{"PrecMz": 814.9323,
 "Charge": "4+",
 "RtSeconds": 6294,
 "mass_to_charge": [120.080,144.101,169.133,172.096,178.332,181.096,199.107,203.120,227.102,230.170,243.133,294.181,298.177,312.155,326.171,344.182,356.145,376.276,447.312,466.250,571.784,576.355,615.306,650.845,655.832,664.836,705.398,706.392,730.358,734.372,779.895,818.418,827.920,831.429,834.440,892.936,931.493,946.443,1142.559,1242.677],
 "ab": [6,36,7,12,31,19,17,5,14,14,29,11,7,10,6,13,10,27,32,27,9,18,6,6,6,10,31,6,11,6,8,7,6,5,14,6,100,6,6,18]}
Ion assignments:
376.28,y1 +K[TMT6plex]
447.31,y2 +A
576.36,y3 +E
705.40,y4 +E
834.44,y5 +E
931.49,y6 +P
466.25,y6++
1242.68,y9 +PTI
734.37,b11-H2O++
892.94,b14-H2O++
181.10,internal-TP-H2O
199.11,internal-TP
227.10,internal-PE
298.18,internal-TPV
312.16,internal-PVD
356.15,internal-PEE
230.17,intact tag
Interpretation: [TMT6plex]-VATPVDWK[Lactyl]DGDSVMVLPTIPEEEAK[TMT6plex], probability 0.40
Neutral mass: 3255.700 Da

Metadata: Organism of origin: Homo sapiens. The sample: material: cultured cells. Protein digestion was performed with trypsin. Instrument and fragmentation method: Orbitrap Fusion Lumos, HCD.